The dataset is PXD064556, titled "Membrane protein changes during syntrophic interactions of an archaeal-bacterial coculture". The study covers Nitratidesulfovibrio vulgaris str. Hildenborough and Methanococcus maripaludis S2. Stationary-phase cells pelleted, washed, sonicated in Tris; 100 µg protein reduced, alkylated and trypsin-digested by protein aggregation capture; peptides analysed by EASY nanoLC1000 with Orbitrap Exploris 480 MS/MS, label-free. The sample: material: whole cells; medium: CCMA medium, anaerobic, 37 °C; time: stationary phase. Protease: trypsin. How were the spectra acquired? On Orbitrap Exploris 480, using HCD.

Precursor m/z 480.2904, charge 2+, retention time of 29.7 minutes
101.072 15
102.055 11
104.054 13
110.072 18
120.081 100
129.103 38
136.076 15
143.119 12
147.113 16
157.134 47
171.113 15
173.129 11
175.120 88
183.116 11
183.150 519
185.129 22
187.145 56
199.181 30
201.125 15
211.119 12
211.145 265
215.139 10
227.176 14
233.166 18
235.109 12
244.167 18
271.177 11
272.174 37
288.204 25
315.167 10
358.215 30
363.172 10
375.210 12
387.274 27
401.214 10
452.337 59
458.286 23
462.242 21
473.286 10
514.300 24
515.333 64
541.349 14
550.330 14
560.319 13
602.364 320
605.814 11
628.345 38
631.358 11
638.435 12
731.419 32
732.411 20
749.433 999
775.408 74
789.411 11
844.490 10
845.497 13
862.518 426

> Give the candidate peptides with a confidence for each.
1. PLFSQVLR (confident, 99%)

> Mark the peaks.
175.120 (y1), 288.204 (y2), 387.274 (y3), 515.333 (y4), 602.364 (y5), 749.433 (y6), 862.518 (y7), 211.145 (b2), 358.215 (b3), 271.177 (y2-NH3), 731.419 (y6-H2O), 732.411 (y6-NH3), 845.497 (y7-NH3), 183.150 (a2), 235.109 (int FS), 315.167 (int SQV), 101.072 (imm Q), 120.081 (imm F)

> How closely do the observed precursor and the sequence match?
m/z calculated: 480.2873. Resulting error: +6.5 ppm.